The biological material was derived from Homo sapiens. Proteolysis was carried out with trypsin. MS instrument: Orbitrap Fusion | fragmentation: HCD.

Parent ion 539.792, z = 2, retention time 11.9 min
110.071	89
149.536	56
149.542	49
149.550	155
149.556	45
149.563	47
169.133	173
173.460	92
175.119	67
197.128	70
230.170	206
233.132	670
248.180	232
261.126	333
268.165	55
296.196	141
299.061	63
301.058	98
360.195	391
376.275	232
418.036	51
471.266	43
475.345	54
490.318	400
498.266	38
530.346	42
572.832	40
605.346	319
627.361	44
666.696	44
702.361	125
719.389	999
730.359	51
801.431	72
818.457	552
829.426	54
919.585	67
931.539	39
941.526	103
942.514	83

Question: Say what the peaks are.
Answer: 197.128: b2-CH4SO; 230.170: intact tag; 233.132: a2; 261.126: b2; 296.196: b3-CH4SO; 360.195: b3; 376.275: y1; 490.318: y2; 605.346: y3; 702.361: y4-NH3; 719.389: y4; 801.431: y5-NH3; 818.457: y5; 931.539: y6

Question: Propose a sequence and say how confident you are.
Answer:
  M[Oxidation]LVNDNK[TMT6plex]: 0.99

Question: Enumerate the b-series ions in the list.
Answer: b2 and b3.

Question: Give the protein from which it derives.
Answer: EF-hand domain-containing protein 1 (EFHC1, Q5JVL4), residues 412 to 418.